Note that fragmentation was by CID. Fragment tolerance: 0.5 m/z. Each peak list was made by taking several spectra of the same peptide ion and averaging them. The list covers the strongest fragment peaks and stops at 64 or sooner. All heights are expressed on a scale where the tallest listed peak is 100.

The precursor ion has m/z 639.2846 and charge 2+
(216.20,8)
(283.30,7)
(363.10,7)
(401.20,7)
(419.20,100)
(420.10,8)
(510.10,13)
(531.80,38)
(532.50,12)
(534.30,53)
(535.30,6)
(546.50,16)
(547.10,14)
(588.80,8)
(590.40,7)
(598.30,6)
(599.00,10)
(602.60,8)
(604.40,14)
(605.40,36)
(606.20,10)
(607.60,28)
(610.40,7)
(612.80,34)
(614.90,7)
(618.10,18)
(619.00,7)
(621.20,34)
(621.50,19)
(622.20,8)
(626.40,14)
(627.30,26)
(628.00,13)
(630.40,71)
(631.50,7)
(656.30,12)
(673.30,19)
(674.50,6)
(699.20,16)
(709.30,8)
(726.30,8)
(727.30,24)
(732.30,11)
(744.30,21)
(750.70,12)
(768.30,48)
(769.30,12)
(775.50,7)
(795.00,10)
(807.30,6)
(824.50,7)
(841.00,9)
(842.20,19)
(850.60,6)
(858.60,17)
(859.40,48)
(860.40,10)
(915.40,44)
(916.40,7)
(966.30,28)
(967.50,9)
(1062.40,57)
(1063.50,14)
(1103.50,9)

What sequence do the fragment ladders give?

From precursor m/z 639.2846 and charge 2+, the neutral mass comes to 1276.555 Da.

y-ion ladder, read starting at the C-terminus, from H2O plus a proton (19.018):
y? 419.20: +400.18 = an unassigned stretch
y? 534.30: +115.10 = D
y? 605.40: +71.10 = A
y? 768.30: +162.90 = Y
y? 915.40: +147.10 = a mass that would fit F, or M(+15.99)
y? 1062.40: +147.00 = F
Delta (MH+ - last y): 215.16 = tentatively K/Q + S, or N + T, order unknown

b series, reading in from the N-terminus, initial value a proton (1.007):
b2 216.20: +215.19 = tentatively K/Q + S, or N + T, order unknown
b3 363.10: +146.90 = F
b4 510.10: +147.00 = a mass that would fit F, or M(+15.99)
b5 673.30: +163.20 = Y
b6 744.30: +71.00 = A
b7 859.40: +115.10 = D
b9 1103.50: +244.10 = tentatively D + E, or F + P, or L/I + M, or M(+15.99) + P, order unknown
From the last b ion to the whole peptide (MH+, less water): 156.05 = R

So far the sequence reads <215.19>F<147.00>YAD<244.10>R, with masses in place of the unread parts.

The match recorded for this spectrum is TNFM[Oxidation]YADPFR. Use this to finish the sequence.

TN weighs 215.091, for the gap of 215.19.
M[Oxidation] weighs 147.035, for the gap of 147.00.
PF weighs 244.121, for the gap of 244.10.
Calculated mass 1276.555 Da; observed 1276.555 Da.

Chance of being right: 0.99
Labelled peaks: [(419.20, "y3"), (534.30, "y4"), (605.40, "y5"), (768.30, "y6"), (915.40, "y7"), (1062.40, "y8"), (531.80, "y8 2+"), (588.80, "y9 2+"), (216.20, "b2"), (363.10, "b3"), (510.10, "b4"), (673.30, "b5"), (744.30, "b6"), (859.40, "b7"), (1103.50, "b9"), (401.20, "y3-H2O"), (656.30, "b5-NH3"), (726.30, "b6-H2O"), (727.30, "b6-NH3"), (630.40, "parent-H2O 2+"), (420.10, "y3 M+1"), (535.30, "y4 M+1"), (769.30, "y6 M+1"), (860.40, "b7 M+1"), (916.40, "y7 M+1"), (1063.50, "y8 M+1")]